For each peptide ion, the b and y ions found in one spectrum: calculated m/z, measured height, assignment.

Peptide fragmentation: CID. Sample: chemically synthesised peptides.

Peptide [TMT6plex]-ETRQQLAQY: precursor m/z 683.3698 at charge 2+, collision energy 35
310.140  2 = y2
359.213  7 = b1
372.714  3 = b4++
381.177  1 = y3
436.743  7 = b5++
460.260  1 = b2
493.285  11 = b6++
528.804  22 = b7++
592.833  100 = b8++
616.362  4 = b3
744.420  2 = b4
872.479  4 = b5
906.479  2 = y7
985.563  6 = b6
1007.527  13 = y8
1056.600  13 = b7
1184.658  1 = b8

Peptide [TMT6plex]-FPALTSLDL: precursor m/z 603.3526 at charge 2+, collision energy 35
247.129  4 = y2
377.239  100 = b1
447.245  4 = y4
545.328  2 = b3
548.293  4 = y5
658.413  8 = b4
759.460  8 = b5
829.467  4 = y8
846.492  4 = b6
959.576  8 = b7
1074.603  6 = b8

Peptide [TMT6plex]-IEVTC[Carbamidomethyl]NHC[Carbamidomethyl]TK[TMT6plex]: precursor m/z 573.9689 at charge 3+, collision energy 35
319.181  4 = y3++
343.254  5 = b1
376.276  38 = y1
387.710  18 = y4++
444.732  5 = y5++
472.297  24 = b2
477.323  79 = y2
524.747  6 = y6++
542.276  60 = b7++
622.292  32 = b8++
624.805  10 = y8++
637.354  100 = y3
672.413  21 = b4
689.326  8 = y9++
774.413  21 = y4
832.444  13 = b5
888.456  2 = y5
946.487  38 = b6
1083.545  3 = b7

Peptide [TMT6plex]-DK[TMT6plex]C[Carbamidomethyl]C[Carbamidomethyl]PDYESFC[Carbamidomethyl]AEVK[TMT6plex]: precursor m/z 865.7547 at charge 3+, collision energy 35
345.197  10 = b1
376.276  14 = y1
418.231  1 = y5++
431.746  2 = b3++
475.344  13 = y2
511.762  5 = b4++
560.288  1 = b5++
604.387  12 = y3
617.802  100 = b6++
675.424  17 = y4
699.333  17 = b7++
763.855  35 = b8++
807.371  20 = b9++
835.455  23 = y5
880.905  5 = b10++
947.405  9 = y13++
960.920  11 = b11++
982.523  12 = y6
996.439  14 = b12++
1022.516  1 = b4
1060.960  23 = b13++
1069.555  19 = y7
1110.494  16 = b14++
1119.569  1 = b5
1126.034  16 = y14++
1198.598  6 = y8
1234.596  4 = b6
1361.661  15 = y9
1526.702  1 = b8
1573.741  5 = y11

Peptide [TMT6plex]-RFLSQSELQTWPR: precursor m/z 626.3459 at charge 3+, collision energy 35
193.639  3 = b1++
229.629  2 = y3++
267.173  3 = b2++
272.172  24 = y2
323.716  5 = b3++
344.182  6 = y5++
367.232  11 = b4++
386.271  5 = b1
400.724  1 = y6++
431.261  21 = b5++
458.251  30 = y3
474.777  25 = b6++
508.762  2 = y8++
533.340  4 = b2
539.298  76 = b7++
559.299  70 = y4
572.791  3 = y9++
595.840  54 = b8++
616.307  16 = y10++
646.424  12 = b3
659.869  100 = b9++
672.849  2 = y11++
687.357  63 = y5
710.393  73 = b10++
733.456  6 = b4
800.441  74 = y6
803.433  31 = b11++
851.959  15 = b12++
861.514  69 = b5
929.484  18 = y7
948.546  3 = b6
1016.516  23 = y8
1077.589  14 = b7
1144.575  4 = y9
1190.673  8 = b8
1231.607  3 = y10
1318.732  2 = b9
1344.691  1 = y11
1419.779  4 = b10

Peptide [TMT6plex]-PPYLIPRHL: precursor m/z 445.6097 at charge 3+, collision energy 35
213.135  2 = y3++
261.661  18 = y4++
318.203  6 = y5++
374.745  2 = y6++
425.262  1 = y3
522.315  100 = y4
587.339  22 = b3
602.364  8 = b8++
635.399  8 = y5
700.423  55 = b4
748.483  2 = y6
813.507  6 = b5

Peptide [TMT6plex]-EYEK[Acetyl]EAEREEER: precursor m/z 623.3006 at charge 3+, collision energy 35
175.119  5 = y1
304.162  100 = y2
359.213  26 = b1
411.216  5 = b4++
424.199  1 = y6++
433.204  14 = y3
459.717  35 = y7++
475.737  1 = b5++
511.256  1 = b6++
522.276  15 = b2
524.239  5 = y8++
562.247  12 = y4
575.777  1 = b7++
609.292  6 = y9++
651.319  46 = b3
653.827  20 = b8++
821.424  32 = b4
918.428  1 = y7
950.467  22 = b5
1021.504  4 = b6
1150.547  6 = b7